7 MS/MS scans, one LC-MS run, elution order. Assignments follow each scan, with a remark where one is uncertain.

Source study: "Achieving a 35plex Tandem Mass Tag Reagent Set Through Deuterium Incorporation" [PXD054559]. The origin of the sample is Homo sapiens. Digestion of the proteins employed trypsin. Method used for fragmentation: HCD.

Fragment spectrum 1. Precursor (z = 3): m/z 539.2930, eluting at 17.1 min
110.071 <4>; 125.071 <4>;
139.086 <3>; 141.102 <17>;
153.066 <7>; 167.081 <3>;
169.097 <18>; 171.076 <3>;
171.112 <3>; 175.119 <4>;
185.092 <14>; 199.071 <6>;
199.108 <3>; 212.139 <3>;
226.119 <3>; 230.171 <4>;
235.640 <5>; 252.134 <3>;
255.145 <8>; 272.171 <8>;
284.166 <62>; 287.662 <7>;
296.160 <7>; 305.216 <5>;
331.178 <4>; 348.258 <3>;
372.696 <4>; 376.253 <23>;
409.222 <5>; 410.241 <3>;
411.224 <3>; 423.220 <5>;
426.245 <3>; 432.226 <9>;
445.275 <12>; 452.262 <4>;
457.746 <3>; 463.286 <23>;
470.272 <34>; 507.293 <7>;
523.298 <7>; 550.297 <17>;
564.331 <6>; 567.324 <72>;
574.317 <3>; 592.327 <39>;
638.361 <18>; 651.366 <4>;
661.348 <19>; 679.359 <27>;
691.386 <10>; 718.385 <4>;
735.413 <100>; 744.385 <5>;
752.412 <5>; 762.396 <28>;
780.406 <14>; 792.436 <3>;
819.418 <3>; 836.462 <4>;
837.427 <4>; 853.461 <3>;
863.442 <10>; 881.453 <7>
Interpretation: [TMTpro]-ASESTTPAPPTPR (secure, 99%)
Mods: a TMTpro tag on the N-terminus | Molecular formula: C63[13C]7H115N17[15N]2O24 | Organism: Homo sapiens
Assigned peaks: 735.413 (y7+), 567.324 (y5+), 284.166 (y5++), 592.327 (b3+), 470.272 (y4+), 762.396 (b5-H2O+), 679.359 (b4+), 463.286 (b2+), 376.253 (b1+), 661.348 (b4-H2O+), 638.361 (y6+), 169.097 (internal PA), 141.102 (internal PA-CO), 550.297 (y5-NH3+), 780.406 (b5+), 445.275 (b2-H2O+), 863.442 (b6-H2O+), 255.145 (y2-NH3+), 272.171 (y2+), 296.160 (internal PPT), 881.453 (b6+), 564.331 (a3+), 752.412 (a5+), 235.640 (y4++), 305.216 (tag ion), 651.366 (a4+), 718.385 (y7-NH3+), 836.462 (y8+), 175.119 (y1+), 452.262 (y4-H2O+), 199.108 (internal TP), 348.258 (a1+), 171.112 (internal TP-CO), 853.461 (a6+), 574.317 (b3-H2O+)

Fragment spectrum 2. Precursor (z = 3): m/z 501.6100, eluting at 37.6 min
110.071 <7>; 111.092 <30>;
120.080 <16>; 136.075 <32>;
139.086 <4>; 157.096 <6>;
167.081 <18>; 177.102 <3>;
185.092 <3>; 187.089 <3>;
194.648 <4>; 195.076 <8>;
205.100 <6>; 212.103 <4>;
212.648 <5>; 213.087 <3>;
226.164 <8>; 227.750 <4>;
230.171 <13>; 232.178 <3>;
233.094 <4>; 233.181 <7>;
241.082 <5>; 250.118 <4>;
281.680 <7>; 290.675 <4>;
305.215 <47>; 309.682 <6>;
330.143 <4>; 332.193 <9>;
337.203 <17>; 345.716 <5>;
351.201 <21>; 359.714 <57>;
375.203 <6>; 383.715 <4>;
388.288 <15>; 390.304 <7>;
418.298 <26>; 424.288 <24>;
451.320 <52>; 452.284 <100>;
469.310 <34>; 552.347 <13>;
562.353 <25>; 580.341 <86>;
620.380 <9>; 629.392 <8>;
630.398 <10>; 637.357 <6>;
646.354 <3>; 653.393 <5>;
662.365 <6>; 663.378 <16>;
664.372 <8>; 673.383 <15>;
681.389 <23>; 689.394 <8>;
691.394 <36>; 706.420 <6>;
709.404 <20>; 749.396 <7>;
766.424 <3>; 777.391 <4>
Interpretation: [TMTpro]-FQTMEE[Dehydrated]K[TMTpro] (favoured, 75%) or [TMTpro]-FQT[Dehydrated]MEEK[TMTpro] (outside chance, 10%) or [TMTpro]-FQTME[Dehydrated]EK[TMTpro] (outside chance, 5%)
Organism: Homo sapiens
Assigned peaks, taking the likeliest candidate: 452.284 (b1+), 580.341 (b2+), 451.320 (y1+), 305.215 (tag ion), 691.394 (y3+), 562.353 (y2+), 424.288 (a1+), 681.389 (b3+), 663.378 (b3-H2O+), 120.080 (imm F), 673.383 (y3-H2O+), 552.347 (a2+), 226.164 (y1++), 281.680 (y2++), 205.100 (internal TM-CO), 241.082 (internal EE[Dehydrated]), 653.393 (a3+), 233.094 (internal TM), 213.087 (internal EE[Dehydrated]-CO)

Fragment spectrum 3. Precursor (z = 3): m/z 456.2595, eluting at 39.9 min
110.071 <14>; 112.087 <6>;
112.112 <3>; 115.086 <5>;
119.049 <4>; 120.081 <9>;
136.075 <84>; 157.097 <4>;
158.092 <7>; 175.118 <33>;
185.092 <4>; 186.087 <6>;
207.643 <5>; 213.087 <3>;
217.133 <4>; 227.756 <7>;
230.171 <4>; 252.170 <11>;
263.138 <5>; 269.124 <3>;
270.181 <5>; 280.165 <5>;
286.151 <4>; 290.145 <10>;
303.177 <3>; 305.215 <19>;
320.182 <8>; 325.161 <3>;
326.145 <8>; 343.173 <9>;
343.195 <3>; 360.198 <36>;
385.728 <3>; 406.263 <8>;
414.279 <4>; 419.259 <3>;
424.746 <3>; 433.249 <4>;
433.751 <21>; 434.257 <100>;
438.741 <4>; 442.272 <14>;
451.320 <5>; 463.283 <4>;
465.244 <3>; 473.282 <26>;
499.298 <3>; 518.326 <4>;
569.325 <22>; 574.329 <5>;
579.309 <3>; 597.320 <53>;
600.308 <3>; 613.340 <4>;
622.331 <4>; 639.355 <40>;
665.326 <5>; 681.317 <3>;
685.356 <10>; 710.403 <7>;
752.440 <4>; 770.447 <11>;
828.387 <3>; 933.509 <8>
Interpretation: [TMTpro]-EYLT[Dehydrated]TLGQR (probable, 85%) or anything else (outside chance, 15%)
Mods: a TMTpro tag on the N-terminus and dehydration on T4 | Molecular formula: C55[13C]7H100N14[15N]2O18 | Organism: Homo sapiens
Assigned peaks: 434.257 (b1+), 136.075 (imm Y), 597.320 (b2+), 639.355 (y6-H2O+), 360.198 (y3+), 175.118 (y1+), 473.282 (y4+), 569.325 (a2+), 305.215 (tag ion), 770.447 (y7+), 343.173 (y3-NH3+), 406.263 (a1+), 320.182 (y6-H2O++), 933.509 (y8+), 158.092 (y1-NH3+), 710.403 (b3+), 112.087 (imm R-NH3), 186.087 (internal GQ), 574.329 (y5+), 752.440 (y7-H2O+), 286.151 (y2-NH3+), 185.092 (internal T[Dehydrated]T), 157.097 (internal T[Dehydrated]T-CO), 579.309 (b2-H2O+), 303.177 (y2+), 385.728 (y7++)

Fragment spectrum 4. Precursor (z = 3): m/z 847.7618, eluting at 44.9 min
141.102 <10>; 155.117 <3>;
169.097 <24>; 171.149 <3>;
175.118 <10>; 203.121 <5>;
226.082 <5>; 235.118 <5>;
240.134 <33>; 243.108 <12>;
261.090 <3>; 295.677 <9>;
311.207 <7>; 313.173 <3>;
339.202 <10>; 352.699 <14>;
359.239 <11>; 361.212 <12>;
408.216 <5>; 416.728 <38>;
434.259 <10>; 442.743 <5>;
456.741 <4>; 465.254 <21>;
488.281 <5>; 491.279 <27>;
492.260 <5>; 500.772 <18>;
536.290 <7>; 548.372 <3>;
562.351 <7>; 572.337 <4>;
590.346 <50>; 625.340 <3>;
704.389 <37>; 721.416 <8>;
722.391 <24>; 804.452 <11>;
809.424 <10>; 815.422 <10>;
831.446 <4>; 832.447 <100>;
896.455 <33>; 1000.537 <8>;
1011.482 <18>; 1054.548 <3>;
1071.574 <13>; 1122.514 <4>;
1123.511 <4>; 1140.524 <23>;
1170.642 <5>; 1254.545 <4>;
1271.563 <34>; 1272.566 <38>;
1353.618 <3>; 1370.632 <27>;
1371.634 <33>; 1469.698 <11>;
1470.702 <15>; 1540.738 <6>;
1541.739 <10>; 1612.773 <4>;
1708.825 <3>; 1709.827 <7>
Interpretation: [TMTpro]-EGVNQPAAVVMEDSSPHEALR as its M+1 isotope (secure, 99%)
Mods: a TMTpro tag on the N-terminus | Molecular formula: C101[13C]7H175N29[15N]2O37S | Organism: Homo sapiens
Assigned peaks: 832.447 (b5+), 590.346 (b3+), 1272.566 (y11+ isotope), 704.389 (b4+), 1271.563 (y11+), 1371.634 (y12+ isotope), 896.455 (y8+), 240.134 (internal PAA), 491.279 (b2+), 1370.632 (y12+), 169.097 (internal PA), 722.391 (y6+), 1140.524 (y10+), 1011.482 (y9+), 1470.702 (y13+ isotope), 352.699 (y6-H2O++), 1071.574 (b8+), 243.108 (internal NQ), 1469.698 (y13+), 804.452 (a5+), 359.239 (y3+), 175.118 (y1+), 815.422 (b5-NH3+), 339.202 (internal PAAV), 434.259 (b1+), 1541.739 (y14+ isotope), 141.102 (internal PA-CO), 809.424 (y7+), 1000.537 (b7+), 1709.827 (y16+ isotope), 562.351 (a3+), 1540.738 (y14+), 488.281 (y4+), 235.118 (internal PH), 1170.642 (b9+), 1123.511 (y10-H2O+ isotope), 572.337 (b3-H2O+), 1254.545 (y11-NH3+), 1122.514 (y10-H2O+), 625.340 (y5+), 1054.548 (b8-NH3+), 1708.825 (y16+), 313.173 (y5++), 261.090 (internal ME), 1353.618 (y12-NH3+)

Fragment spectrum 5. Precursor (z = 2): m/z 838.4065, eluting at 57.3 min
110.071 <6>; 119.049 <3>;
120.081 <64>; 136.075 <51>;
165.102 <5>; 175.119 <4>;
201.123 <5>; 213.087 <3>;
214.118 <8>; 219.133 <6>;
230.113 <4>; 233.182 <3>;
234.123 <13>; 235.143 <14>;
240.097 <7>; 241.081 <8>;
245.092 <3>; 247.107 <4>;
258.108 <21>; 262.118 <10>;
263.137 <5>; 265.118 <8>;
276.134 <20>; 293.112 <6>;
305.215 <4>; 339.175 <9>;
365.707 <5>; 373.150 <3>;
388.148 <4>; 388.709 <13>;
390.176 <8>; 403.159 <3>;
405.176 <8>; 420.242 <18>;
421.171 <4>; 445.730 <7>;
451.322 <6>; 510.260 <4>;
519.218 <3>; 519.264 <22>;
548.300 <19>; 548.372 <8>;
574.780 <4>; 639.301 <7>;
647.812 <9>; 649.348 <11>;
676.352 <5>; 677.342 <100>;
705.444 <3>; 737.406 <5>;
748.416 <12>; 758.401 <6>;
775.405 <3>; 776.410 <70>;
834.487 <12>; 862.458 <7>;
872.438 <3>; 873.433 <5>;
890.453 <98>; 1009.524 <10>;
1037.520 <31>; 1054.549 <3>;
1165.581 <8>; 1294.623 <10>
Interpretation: [TMTpro]-DQEVNFQEYVT (secure, 99%)
Mods: a TMTpro tag on the N-terminus | Molecular formula: C68[13C]7H111N15[15N]2O26 | Organism: Homo sapiens
Assigned peaks: 677.342 (b3+), 890.453 (b5+), 776.410 (b4+), 120.081 (imm F), 136.075 (imm Y), 1037.520 (b6+), 258.108 (internal QE), 276.134 (internal FQ), 548.300 (b2+), 420.242 (b1+), 235.143 (internal YV-CO), 234.123 (internal NF-CO), 748.416 (a4+), 649.348 (a3+), 1009.524 (a6+), 262.118 (internal NF), 1294.623 (b8+), 265.118 (internal EY-CO), 405.176 (internal FQE), 390.176 (internal NFQ), 214.118 (internal VN), 1165.581 (b7+), 862.458 (a5+), 240.097 (internal QE-H2O), 639.301 (y5+), 758.401 (b4-H2O+), 293.112 (internal EY), 219.133 (y2+), 201.123 (y2-H2O+), 263.137 (internal YV), 873.433 (b5-NH3+), 421.171 (internal QEY), 230.113 (internal QE-CO), 305.215 (tag ion), 872.438 (b5-H2O+), 519.218 (internal NFQE), 403.159 (internal QEY-H2O)

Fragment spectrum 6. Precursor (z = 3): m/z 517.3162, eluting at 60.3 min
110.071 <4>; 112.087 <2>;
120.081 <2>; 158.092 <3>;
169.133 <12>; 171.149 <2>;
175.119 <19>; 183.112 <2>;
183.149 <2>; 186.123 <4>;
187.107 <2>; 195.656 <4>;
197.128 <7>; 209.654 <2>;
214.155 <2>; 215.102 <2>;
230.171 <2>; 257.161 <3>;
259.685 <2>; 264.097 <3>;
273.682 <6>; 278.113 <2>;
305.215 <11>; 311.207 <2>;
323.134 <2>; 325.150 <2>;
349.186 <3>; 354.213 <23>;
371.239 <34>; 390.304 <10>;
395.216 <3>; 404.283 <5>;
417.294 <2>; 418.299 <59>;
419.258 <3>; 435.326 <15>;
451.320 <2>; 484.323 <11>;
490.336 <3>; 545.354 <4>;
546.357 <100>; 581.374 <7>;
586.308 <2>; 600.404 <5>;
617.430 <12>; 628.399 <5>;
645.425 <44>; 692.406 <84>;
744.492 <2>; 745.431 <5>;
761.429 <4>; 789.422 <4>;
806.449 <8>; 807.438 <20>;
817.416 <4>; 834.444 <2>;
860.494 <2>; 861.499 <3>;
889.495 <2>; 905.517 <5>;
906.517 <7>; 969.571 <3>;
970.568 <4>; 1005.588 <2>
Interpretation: [TMTpro]-LQVVD[Dehydrated]QPLPVR (probable, 90%)
Mods: a TMTpro tag on the N-terminus and dehydration on D5 | Molecular formula: C65[13C]7H121N17[15N]2O18 | Organism: Homo sapiens
Assigned peaks: 546.357 (b2+), 692.406 (y6-NH3+), 418.299 (b1+), 645.425 (b3+), 371.239 (y3+), 354.213 (y3-NH3+), 175.119 (y1+), 617.430 (a3+), 169.133 (internal PV-CO), 305.215 (tag ion), 484.323 (y4+), 390.304 (a1+), 806.449 (y7+), 581.374 (y5+), 197.128 (internal PV), 905.517 (y8+), 628.399 (b3-NH3+), 789.422 (y7-NH3+), 186.123 (y3++), 970.568 (b6+ isotope), 969.571 (b6+), 395.216 (y7-NH3++), 158.092 (y1-NH3+), 257.161 (y2-NH3+), 744.492 (b4+), 323.134 (internal D[Dehydrated]QP), 325.150 (internal VD[Dehydrated]Q), 112.087 (imm R-NH3)

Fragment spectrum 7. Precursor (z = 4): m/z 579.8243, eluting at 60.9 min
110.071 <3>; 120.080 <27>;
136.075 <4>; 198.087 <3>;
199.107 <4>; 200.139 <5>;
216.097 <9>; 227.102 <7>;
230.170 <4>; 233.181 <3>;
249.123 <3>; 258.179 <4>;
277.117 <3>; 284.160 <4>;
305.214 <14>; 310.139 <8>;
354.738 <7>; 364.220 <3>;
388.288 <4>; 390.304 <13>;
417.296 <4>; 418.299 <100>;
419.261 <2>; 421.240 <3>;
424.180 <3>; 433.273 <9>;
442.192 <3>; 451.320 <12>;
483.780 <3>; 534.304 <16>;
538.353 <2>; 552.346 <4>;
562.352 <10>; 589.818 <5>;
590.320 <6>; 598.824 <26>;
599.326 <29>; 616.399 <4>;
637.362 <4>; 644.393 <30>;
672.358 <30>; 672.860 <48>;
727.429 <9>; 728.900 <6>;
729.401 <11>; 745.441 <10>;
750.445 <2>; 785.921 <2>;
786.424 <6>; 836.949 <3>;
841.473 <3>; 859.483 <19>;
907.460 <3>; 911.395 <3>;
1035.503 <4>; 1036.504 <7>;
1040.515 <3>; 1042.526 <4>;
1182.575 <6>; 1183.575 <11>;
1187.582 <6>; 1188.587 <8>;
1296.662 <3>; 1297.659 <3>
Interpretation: [TMTpro]-LPETNLFETEETRK[TMTpro] as its M+1 isotope (secure, 99%)
Mods: a TMTpro tag on the N-terminus and a TMTpro tag on K14 | Molecular formula: C90[13C]14H169N21[15N]4O33 | Organism: Homo sapiens
Assigned peaks: 418.299 (b1+), 672.860 (y8++ isotope), 672.358 (y8++), 644.393 (b3+), 599.326 (y7++ isotope), 120.080 (imm F), 598.824 (y7++), 859.483 (b5+), 534.304 (y6++), 305.214 (tag ion), 390.304 (a1+), 451.320 (y1+), 729.401 (y9++ isotope), 745.441 (b4+), 727.429 (b4-H2O+), 216.097 (internal TN), 227.102 (internal PE), 354.738 (y3++), 590.320 (y7-H2O++ isotope), 728.900 (y9++), 786.424 (y10++ isotope), 589.818 (y7-H2O++), 616.399 (a3+), 199.107 (internal PE-CO), 841.473 (b5-H2O+), 249.123 (internal FE-CO), 442.192 (internal PETN), 198.087 (internal TN-H2O), 277.117 (internal FE), 483.780 (y5++), 419.261 (y4++), 785.921 (y10++)